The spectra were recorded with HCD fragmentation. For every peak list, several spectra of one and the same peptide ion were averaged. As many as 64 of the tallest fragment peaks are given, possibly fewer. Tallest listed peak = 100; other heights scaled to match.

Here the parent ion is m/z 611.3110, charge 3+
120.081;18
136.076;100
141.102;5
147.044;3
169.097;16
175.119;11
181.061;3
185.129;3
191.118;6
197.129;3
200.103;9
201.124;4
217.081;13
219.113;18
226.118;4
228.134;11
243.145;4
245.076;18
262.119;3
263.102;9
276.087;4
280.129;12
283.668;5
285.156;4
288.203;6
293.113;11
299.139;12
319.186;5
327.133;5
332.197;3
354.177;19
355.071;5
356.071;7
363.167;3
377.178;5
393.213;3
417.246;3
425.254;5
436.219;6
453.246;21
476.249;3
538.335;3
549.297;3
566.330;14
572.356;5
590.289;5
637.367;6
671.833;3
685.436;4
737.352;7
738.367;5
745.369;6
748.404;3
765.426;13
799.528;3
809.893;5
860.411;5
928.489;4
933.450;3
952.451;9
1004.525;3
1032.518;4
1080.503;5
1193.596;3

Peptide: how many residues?
Peptide length = 16 residues.

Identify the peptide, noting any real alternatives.
1. DELPALIQSQFNVSDR (99%)

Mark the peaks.
175.119 -> y1 | 377.178 -> y3 | 476.249 -> y4 | 590.289 -> y5 | 737.352 -> y6 | 952.451 -> y8 | 1080.503 -> y9 | 1193.596 -> y10 | 245.076 -> b2 | 217.081 -> a2 | 120.081 -> imm F | 738.367 -> y6 13C

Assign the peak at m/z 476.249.
m/z 476.249: y4, the last 4 residues (VSDR), charge 1+.

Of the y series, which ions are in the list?
y1, y3, y4, y5, y6, y8, y9 and y10.